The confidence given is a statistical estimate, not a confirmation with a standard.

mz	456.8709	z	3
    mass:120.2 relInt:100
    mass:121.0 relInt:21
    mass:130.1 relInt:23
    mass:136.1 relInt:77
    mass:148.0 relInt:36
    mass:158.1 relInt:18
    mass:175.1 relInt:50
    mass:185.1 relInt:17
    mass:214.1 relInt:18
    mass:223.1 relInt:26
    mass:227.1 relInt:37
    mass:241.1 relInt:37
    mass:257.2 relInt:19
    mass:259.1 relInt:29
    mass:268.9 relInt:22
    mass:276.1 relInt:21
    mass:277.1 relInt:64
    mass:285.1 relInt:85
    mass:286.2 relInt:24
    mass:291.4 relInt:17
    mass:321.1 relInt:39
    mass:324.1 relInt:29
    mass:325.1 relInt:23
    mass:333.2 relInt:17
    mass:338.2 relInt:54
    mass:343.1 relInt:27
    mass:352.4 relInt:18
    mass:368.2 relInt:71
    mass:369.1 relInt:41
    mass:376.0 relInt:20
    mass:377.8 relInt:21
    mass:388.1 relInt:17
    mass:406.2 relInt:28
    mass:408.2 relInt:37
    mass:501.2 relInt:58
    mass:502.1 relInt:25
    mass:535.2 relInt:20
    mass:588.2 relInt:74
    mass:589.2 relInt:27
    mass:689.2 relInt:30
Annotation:
Imm-Y: 136.1
y1: 175.1
b4-H3PO4++: 241.1
a2: 257.2
b2: 285.1
y2: 338.2
b3-H3PO4: 368.2
y9+++: 408.2
y3: 501.2
y3 isotope: 502.1
y4: 588.2
y4 isotope: 589.2
y5: 689.2
Top candidate: FHT[Phospho]ITTSYYR
Reliability: 0.55
Other possibilities: FHTIT[Phospho]TSYYR (confidence 0.35); FHTITT[Phospho]SYYR (confidence 0.05)
Too few site-determining ions to place the modification firmly.
Species: Mus musculus; Precursor neutral mass: 1367.591 Da

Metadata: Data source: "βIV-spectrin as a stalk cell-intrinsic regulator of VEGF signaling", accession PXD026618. organism=Mus musculus. The instrument in this experiment was Orbitrap Fusion Lumos. Fragment masses are of low resolution, good to about 0.5 m/z.